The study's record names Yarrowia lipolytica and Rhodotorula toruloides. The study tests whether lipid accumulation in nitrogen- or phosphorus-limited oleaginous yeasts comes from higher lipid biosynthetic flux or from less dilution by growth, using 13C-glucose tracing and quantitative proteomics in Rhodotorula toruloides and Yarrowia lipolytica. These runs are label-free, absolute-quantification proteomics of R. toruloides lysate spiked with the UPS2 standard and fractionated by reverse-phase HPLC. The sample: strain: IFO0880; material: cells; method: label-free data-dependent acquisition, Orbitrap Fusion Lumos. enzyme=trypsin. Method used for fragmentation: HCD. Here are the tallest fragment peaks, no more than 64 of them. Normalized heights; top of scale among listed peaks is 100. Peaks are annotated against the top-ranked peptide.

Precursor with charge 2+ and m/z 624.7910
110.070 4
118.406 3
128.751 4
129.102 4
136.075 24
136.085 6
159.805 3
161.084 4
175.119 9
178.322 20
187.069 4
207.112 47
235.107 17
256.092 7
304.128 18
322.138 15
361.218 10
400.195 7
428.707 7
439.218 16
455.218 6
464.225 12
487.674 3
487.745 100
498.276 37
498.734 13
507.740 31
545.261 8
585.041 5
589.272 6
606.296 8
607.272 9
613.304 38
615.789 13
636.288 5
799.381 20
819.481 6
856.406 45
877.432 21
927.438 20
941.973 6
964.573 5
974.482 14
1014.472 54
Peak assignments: y1 +R = 175.119; y3 +SV = 361.218; y4 +H = 498.276; y5 +D = 613.304; y6 +W = 799.381; y6 2+ = 400.195; y7 +G = 856.406; y7 2+ = 428.707; y8 +A = 927.438; y8 2+ = 464.225; y9 +S = 1014.472; y9 2+ = 507.740; y10 2+ +Y = 589.272; b2 +AY = 235.107; b3 +S = 322.138; y8-H2O 2+ = 455.218; y9-H2O 2+ = 498.734; b3-H2O = 304.128; a2 = 207.112; precursor-H2O 2+ = 615.789; immonium H = 110.070; immonium Y = 136.075
Peptide candidates:
1. AYSAGWDHSVR, probability 0.99
PTMs: none
Mass error: -0.7 ppm
Explained intensity: 63%
Bond coverage: 9 of 10